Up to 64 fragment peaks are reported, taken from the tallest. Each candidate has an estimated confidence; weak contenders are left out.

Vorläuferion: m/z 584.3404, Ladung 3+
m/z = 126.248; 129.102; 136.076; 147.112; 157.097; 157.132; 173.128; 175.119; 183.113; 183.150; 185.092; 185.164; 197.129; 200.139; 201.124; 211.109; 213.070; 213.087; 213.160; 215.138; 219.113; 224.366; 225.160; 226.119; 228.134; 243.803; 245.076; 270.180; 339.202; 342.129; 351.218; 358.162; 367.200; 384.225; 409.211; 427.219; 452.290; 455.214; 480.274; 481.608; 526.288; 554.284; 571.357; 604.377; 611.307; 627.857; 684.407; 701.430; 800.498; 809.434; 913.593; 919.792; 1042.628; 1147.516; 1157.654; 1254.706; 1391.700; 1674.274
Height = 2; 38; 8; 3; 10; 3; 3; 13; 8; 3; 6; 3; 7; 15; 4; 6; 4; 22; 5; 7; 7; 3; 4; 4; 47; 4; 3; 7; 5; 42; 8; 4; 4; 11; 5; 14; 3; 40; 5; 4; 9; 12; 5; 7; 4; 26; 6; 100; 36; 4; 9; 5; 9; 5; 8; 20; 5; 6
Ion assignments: 175.119 y1+ +R, 604.377 y5+, 701.430 y6+ +P, 351.218 y6++, 800.498 y7+ +V, 1042.628 y9+ +EI, 1157.654 y10+ +D, 1254.706 y11+ +P, 627.857 y11++, 157.097 b2+ +GV, 270.180 b3+ +L, 384.225 b4+ +N, 200.139 y3-NH3++, 367.200 b4-NH3+, 129.102 a2+, 185.092 int(PS), 185.164 int(VL-CO), 197.129 int(VP), 213.087 int(PD), 213.160 int(VL), 215.138 int(TL), 228.134 int(LN), 245.076 int(DE), 342.129 int(PDE), 358.162 int(DEI), 455.214 int(IPDE), 554.284 int(PDEIV)
Possible identities: {"GVLNIPDEIVPSTLKR": "near certain, 99%"}
Modified residues: none
Precursor mass error: +0.3 ppm
Share of listed intensity explained: 76%
Backbone bonds with an ion: 10 of 15
Species: Diaphorina citri
Observed mass: 1749.999 Da
Residues the ladder does not order: G1-V2, E8-I9, S12-K15

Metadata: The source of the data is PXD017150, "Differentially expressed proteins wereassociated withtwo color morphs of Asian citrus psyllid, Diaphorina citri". The sample was prepared from Diaphorina citri. Protein cleavage by trypsin. Spectra from Q Exactive.